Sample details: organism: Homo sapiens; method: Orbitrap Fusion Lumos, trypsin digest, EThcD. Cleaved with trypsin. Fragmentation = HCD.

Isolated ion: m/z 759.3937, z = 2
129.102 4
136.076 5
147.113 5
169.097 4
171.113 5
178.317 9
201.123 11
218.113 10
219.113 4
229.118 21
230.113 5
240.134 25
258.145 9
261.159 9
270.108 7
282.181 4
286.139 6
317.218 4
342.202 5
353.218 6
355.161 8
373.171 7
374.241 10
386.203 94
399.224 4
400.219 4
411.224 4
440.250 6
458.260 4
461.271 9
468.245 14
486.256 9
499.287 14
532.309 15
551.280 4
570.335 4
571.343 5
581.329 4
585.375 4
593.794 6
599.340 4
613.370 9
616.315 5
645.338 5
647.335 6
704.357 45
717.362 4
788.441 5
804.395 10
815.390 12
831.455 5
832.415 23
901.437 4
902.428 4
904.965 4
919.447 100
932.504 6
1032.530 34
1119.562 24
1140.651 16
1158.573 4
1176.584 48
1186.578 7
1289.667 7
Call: LDLGSLSQGDASGGLK (99%)
Calculated mass: 1516.7733 Da
Intensity explained: 76%
Backbone bonds with an ion: 13 of 15
Identified fragments: y1-H2O (129.10), y1 (147.11), internal-LG (171.11), a2 (201.12), b2 (229.12), internal-LGS-H2O (240.13), internal-LGS (258.15), internal-DLG (286.14), y3 (317.22), b3 (342.20), internal-DLGS (373.17), y4 (374.24), internal-LSQG (386.20), b4 (399.22), a5 (458.26), y5 (461.27), b5-H2O (468.25), b5 (486.26), y6 (532.31), y12-H2O 2+ (551.28), a6 (571.34), b6-H2O (581.33), b6 (599.34), y14 2+ (645.34), y7 (647.34), y8 (704.36), y9-NH3 (815.39), y9 (832.42), y10-H2O (901.44), y10-NH3 (902.43), y10 (919.45), y11 (1032.53), y12 (1119.56), y13-H2O (1158.57), y13 (1176.58), y14 (1289.67)